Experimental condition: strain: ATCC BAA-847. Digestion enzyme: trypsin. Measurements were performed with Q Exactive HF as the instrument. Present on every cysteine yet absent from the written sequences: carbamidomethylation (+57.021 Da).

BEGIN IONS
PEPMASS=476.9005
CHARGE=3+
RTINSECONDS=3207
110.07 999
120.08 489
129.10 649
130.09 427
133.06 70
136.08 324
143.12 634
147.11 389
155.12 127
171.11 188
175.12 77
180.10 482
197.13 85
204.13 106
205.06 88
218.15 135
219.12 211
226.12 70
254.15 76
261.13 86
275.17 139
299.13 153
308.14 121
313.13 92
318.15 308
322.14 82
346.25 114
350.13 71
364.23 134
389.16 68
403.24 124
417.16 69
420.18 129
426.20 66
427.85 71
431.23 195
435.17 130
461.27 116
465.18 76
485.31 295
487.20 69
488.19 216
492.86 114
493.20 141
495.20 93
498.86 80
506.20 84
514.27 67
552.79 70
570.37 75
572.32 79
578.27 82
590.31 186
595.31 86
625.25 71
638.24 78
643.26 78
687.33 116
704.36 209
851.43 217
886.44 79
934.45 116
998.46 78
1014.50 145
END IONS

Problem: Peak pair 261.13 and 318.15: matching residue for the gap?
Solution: A difference of 57.02 is observed; it matches glycine (G), residue mass 57.02.

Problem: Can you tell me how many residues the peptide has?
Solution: It has 12 residues.

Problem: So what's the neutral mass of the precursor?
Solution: Taking the proton mass 1.00728 off the m/z and then multiplying by 3 gives 1427.680 Da.

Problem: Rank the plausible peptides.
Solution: IM(+15.99)GLM(+15.99)FNEDKAK (prob. 0.99)

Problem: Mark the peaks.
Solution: 120.08 = imm. F; 129.10 = y1-H2O; 130.09 = y1-NH3; 147.11 = y1; 197.13 = b2-CH4SO; 218.15 = y2; 254.15 = b3-CH4SO; 261.13 = b2; 318.15 = b3; 346.25 = y3; 403.24 = a4; 431.23 = b4; 461.27 = y4; 465.18 = internal-M(+15.99)GLM(+15.99); 514.27 = b5-CH4SO; 578.27 = b5; 590.31 = y5; 687.33 = y6-NH3; 704.36 = y6; 851.43 = y7; 998.46 = y8

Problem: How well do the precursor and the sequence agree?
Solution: From the calculated m/z, 476.9002, an error of +0.6 ppm follows.

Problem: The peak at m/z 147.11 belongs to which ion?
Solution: That's y1 at m/z 147.11, in other words the last residue (K), charge 1+.

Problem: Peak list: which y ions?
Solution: y1, y2, y3, y4, y5, y6, y7 and y8.

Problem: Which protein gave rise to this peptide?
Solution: Chaperone protein DnaK (dnaK, A0AAI8MM49), residues 72 to 83.